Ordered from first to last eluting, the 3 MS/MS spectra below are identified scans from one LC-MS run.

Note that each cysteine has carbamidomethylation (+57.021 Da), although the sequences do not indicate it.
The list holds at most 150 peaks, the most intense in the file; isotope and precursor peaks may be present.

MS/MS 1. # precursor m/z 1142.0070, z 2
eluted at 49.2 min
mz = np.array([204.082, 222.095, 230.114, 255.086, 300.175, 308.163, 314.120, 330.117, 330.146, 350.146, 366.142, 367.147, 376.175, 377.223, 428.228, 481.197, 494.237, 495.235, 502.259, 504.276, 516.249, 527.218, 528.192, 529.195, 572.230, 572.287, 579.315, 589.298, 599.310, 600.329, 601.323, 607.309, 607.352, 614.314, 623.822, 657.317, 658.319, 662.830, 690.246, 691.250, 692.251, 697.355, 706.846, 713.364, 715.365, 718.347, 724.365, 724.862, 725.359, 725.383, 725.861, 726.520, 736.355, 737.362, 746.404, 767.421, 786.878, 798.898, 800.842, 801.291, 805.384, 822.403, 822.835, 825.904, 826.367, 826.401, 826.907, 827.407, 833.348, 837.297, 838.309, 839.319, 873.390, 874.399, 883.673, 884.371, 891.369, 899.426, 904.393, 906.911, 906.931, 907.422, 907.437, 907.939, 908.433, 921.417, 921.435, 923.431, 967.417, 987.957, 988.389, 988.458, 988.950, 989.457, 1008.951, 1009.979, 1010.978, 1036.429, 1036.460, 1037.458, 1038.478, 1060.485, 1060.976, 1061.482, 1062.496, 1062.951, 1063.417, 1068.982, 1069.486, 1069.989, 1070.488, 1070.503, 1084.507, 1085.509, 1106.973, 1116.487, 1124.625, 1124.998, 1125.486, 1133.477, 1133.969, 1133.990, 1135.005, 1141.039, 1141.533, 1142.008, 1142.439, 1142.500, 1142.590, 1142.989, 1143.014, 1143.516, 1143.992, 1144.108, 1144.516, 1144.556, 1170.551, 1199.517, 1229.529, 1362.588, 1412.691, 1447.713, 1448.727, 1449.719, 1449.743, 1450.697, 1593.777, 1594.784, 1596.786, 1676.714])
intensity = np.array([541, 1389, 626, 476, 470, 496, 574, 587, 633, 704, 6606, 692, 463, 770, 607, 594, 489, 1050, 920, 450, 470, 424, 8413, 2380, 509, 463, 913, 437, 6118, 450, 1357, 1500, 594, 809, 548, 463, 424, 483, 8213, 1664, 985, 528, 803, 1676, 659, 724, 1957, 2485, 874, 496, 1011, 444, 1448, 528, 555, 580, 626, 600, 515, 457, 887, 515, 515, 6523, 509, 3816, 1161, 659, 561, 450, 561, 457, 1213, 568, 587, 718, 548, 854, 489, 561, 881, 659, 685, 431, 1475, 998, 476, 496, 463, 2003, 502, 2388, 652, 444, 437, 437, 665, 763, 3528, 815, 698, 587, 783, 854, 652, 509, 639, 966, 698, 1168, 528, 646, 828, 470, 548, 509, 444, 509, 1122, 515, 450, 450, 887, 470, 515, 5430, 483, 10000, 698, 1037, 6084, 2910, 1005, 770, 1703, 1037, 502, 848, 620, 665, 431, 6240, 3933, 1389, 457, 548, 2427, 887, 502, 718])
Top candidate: YTTQIENAYYYCNPPETR (near certain, 99%)
Neutral mass: 2281.999 Da
Ion assignments: 502.26 y4 | 579.32 a5 | 589.30 b5-H2O | 599.31 y5 | 607.31 b5 | 713.36 y6 | 718.35 b6-H2O | 736.36 b6 | 737.36 b6 13C | 873.39 y7 | 874.40 y7 13C | 904.39 b8-NH3 | 921.44 b8 | 1036.46 y8 | 1037.46 y8 13C | 1060.49 y17²⁺ | 1084.51 b9 | 1085.51 b9 13C | 1133.48 prec-NH3²⁺ | 1142.01 prec²⁺ | 1142.50 prec²⁺ 13C | 1199.52 y9 | 1362.59 y10 | 1676.71 y13

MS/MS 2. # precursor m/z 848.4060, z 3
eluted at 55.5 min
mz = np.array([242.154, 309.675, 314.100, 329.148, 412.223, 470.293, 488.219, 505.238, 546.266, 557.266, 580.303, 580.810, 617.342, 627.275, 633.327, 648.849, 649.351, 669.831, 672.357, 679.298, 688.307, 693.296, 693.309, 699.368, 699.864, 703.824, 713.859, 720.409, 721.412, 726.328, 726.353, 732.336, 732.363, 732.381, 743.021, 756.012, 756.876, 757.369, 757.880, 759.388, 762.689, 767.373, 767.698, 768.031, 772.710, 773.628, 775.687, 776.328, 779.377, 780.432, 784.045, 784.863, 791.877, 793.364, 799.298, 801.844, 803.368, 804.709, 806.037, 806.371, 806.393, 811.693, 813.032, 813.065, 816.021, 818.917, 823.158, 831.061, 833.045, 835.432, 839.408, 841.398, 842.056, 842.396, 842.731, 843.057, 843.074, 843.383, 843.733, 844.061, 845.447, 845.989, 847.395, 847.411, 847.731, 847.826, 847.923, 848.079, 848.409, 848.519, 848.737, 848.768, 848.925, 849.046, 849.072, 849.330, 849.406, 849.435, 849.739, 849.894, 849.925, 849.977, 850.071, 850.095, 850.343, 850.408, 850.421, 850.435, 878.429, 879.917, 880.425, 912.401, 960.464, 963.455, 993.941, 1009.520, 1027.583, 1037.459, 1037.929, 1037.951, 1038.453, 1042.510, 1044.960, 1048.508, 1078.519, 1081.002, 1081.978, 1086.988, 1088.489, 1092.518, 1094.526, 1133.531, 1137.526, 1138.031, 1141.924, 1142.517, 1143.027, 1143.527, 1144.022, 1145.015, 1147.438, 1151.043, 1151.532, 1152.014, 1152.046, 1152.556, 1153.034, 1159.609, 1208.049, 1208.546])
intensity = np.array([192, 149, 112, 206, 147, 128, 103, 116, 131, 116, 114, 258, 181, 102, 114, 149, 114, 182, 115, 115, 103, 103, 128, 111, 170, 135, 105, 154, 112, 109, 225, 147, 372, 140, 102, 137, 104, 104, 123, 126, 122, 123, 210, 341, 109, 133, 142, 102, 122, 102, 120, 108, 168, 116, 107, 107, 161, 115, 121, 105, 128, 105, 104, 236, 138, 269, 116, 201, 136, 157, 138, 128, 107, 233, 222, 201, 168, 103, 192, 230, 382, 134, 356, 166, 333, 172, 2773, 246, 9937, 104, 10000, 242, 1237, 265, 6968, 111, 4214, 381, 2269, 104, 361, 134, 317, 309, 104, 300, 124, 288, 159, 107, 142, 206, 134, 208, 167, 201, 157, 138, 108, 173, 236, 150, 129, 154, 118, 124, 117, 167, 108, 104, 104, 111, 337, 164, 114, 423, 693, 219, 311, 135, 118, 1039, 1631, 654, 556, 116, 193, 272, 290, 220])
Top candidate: KIEVSDDEDDTHPNIDTPSLFR (near certain, 99%)
Neutral mass: 2542.196 Da
Ion assignments: 470.29 b4 | 580.30 y10²⁺ | 648.85 y11²⁺ | 649.35 y11²⁺ 13C | 672.36 b6 | 699.37 y12²⁺ | 699.86 y12²⁺ 13C | 720.41 y6 | 721.41 y6 13C | 756.88 y13²⁺ | 835.43 y7 | 842.40 prec-H2O³⁺ | 842.73 prec-H2O³⁺ 13C | 912.40 b16²⁺ | 993.94 y17²⁺ | 1037.46 y18²⁺ | 1086.99 y19²⁺ | 1142.52 y20-H2O²⁺ | 1143.03 y20-H2O²⁺ 13C | 1143.53 y20-H2O²⁺ 13C2 | 1144.02 y20-H2O²⁺ 13C3 | 1159.61 y10 | 1208.05 y21²⁺ | 1208.55 y21²⁺ 13C

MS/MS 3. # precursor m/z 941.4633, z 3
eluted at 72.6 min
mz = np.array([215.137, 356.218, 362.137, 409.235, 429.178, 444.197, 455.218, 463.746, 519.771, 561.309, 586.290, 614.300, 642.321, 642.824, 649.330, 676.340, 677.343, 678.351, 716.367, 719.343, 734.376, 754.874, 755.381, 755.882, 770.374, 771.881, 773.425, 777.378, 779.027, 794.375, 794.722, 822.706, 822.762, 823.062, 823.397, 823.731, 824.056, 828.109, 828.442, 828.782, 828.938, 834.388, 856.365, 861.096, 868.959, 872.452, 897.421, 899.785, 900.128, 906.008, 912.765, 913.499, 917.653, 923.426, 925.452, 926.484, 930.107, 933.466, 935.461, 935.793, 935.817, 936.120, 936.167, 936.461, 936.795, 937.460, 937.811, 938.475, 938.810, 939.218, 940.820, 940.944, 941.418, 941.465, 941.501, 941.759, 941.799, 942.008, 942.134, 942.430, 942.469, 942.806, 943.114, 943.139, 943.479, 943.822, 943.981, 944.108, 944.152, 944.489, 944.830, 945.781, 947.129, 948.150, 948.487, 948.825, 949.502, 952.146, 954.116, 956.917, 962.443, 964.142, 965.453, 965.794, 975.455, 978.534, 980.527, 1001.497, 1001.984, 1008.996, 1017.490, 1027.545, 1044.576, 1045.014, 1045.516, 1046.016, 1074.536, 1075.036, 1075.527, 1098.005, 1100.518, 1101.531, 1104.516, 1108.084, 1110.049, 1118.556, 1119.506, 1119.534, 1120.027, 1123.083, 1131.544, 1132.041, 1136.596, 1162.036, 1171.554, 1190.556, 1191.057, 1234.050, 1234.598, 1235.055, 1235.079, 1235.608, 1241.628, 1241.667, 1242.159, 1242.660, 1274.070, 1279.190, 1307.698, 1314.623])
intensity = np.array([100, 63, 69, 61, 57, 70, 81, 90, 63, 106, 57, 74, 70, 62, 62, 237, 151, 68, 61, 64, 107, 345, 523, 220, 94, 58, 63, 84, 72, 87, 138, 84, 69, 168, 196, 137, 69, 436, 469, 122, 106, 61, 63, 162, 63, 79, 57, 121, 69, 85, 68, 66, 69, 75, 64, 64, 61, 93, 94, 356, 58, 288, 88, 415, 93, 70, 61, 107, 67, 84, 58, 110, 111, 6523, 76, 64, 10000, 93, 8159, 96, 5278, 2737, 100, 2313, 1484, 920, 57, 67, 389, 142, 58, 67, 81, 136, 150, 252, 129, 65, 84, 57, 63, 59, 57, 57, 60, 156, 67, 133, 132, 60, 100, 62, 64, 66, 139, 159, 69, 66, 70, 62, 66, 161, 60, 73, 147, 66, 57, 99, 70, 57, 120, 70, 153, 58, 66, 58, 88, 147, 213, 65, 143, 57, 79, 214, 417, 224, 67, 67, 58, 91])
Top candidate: EIISYQNHESLPQLDEHIDSIWR (very likely, 90%)
Neutral mass: 2821.368 Da
Ion assignments: 215.14 a2 | 356.22 b3 | 463.75 y7²⁺ | 561.31 y4 | 642.32 y10²⁺ | 642.82 y10²⁺ 13C | 676.34 y5 | 677.34 y5 13C | 678.35 y5 13C2 | 716.37 b6-H2O | 734.38 b6 | 754.87 y12²⁺ | 755.38 y12²⁺ 13C | 755.88 y12²⁺ 13C2 | 770.37 b13²⁺ | 823.06 y20³⁺ | 823.40 y20³⁺ 13C | 823.73 y20³⁺ 13C2 | 926.48 y7 | 935.46 prec-H2O³⁺ | 935.79 prec-NH3³⁺ | 936.12 prec-NH3³⁺ 13C | 936.46 prec-NH3³⁺ 13C2 | 936.80 prec-NH3³⁺ 13C3 | 941.47 prec³⁺ | 941.80 prec³⁺ 13C | 942.13 prec³⁺ 13C2 | 942.47 prec³⁺ 13C3 | 1017.49 b17²⁺ | 1045.01 y17²⁺ | 1045.52 y17²⁺ 13C | 1046.02 y17²⁺ 13C2 | 1100.52 y18-NH3²⁺ | 1131.54 b19²⁺ | 1132.04 b19²⁺ 13C | 1190.56 y19²⁺ | 1191.06 y19²⁺ 13C | 1314.62 b11

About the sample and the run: The sample material stems from Adineta vaga. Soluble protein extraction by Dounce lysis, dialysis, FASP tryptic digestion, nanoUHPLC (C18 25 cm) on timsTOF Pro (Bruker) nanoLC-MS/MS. Sample conditions: material: whole animal soluble protein extract. The peptides come from proteins digested with trypsin. Acquired on timsTOF Pro.